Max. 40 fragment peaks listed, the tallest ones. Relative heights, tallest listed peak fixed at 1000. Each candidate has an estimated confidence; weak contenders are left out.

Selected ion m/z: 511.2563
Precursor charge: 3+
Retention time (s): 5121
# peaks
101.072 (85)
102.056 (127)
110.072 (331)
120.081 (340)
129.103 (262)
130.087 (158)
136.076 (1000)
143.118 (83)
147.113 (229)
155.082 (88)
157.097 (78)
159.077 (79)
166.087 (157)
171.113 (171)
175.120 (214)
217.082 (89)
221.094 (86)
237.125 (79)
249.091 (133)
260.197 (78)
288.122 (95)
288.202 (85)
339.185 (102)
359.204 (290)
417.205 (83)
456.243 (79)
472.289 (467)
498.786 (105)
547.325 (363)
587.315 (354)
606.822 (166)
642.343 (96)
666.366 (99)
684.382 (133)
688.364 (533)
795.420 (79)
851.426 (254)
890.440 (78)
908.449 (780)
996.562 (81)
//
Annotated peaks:
101.072 → imm. Q
102.056 → imm. E
110.072 → imm. H
129.103 → y1-H2O
130.087 → y1-NH3
147.113 → y1
221.094 → a2
249.091 → b2
260.197 → y2
288.122 → ASE internal
498.786 → y8 2+
547.325 → y4
606.822 → y10 2+
642.343 → y11 2+
684.382 → y5
795.420 → y6-NH3
996.562 → y8
Rank 1: M(+15.99)TASEALQHPW(+3.99)LK, probability 90%
Modified residues: oxidation on M1 and oxidation to kynurenine on W11; Monoisotopic mass: 1530.7501 Da; Bonds covered: 7 of 12; Protein: Titin (TTN, Q8WZ42); Measured neutral mass: 1530.747 Da; Order not shown by the fragments: M1-T2, S4-E5, A6-Q8, P10-W11

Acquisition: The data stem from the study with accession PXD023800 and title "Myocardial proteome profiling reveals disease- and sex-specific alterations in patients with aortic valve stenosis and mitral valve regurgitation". Sample organism: Homo sapiens. Recorded for this sample: run type: pooled QC; method: Q Exactive HF-X, label-free data-dependent acquisition, unfractionated. The proteins underwent trypsin digestion. The fragments were produced by HCD.